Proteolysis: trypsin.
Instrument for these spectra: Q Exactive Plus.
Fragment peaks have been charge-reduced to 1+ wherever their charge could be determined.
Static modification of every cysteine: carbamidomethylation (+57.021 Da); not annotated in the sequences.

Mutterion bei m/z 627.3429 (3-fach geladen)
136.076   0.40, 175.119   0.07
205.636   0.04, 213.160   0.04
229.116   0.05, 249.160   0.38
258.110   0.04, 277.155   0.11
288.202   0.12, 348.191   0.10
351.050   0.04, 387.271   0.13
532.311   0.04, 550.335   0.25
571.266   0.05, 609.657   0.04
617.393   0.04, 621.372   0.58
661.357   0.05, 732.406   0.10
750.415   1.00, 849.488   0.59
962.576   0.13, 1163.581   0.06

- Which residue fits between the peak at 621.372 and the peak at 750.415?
  The spacing of 129.043 matches glutamate (E), whose residue mass is 129.043.

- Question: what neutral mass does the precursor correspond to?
  M = (m/z − 1.00728) × 3 = 1879.007 Da.

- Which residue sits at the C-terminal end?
  R = arginine.

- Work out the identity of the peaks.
  imm Y = 136.076; y1 = 175.119; internal LV = 213.160; internal VE = 229.116; a2 = 249.160; internal EQ = 258.110; b2 = 277.155; y2 = 288.202; b3 = 348.191; y3 = 387.271; b5 = 532.311; y4 = 550.335; y5 = 621.372; b6 = 661.357; y6-H2O = 732.406; y6 = 750.415; y7 = 849.488

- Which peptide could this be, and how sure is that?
  YIALAEQELVEAYVLR (0.99)

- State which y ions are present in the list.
  y1, y2, y3, y4, y5, y6 and y7.

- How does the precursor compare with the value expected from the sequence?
  From the calculated m/z, 627.3436, an error of -1.2 ppm follows.

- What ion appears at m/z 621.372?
  The signal at m/z 621.372 is annotated y5: the last 5 residues (AYVLR), charge 1+.